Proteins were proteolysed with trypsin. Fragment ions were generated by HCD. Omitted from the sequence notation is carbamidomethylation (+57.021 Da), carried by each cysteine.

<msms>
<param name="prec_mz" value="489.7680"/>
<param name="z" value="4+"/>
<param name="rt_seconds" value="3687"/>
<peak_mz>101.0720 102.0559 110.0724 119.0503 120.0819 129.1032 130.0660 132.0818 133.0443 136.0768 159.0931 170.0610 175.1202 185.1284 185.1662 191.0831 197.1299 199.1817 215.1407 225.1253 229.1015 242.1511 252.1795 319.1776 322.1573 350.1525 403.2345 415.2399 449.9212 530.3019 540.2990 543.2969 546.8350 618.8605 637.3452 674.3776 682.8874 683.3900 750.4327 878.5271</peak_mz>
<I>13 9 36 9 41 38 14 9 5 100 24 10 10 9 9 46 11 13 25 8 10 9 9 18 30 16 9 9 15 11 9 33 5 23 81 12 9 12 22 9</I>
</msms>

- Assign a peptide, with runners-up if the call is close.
  YWELQGSTLKIPHVER (99%)

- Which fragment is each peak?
  175.1202 [y(1)], 403.2345 [y(3)], 540.2990 [y(4)], 637.3452 [y(5)], 319.1776 [y(5)²⁺], 750.4327 [y(6)], 878.5271 [y(7)], 546.8350 [y(9)²⁺], 618.8605 [y(11)²⁺], 682.8874 [y(12)²⁺], 350.1525 [b(2)], 674.3776 [y(12)-NH3²⁺], 322.1573 [a(2)], 197.1299 [internal-TL-H2O], 215.1407 [internal-TL], 242.1511 [internal-LQ], 101.0720 [Q immonium], 102.0559 [E immonium], 110.0724 [H immonium], 136.0768 [Y immonium], 159.0931 [W immonium], 683.3900 [y(12)²⁺ M+1]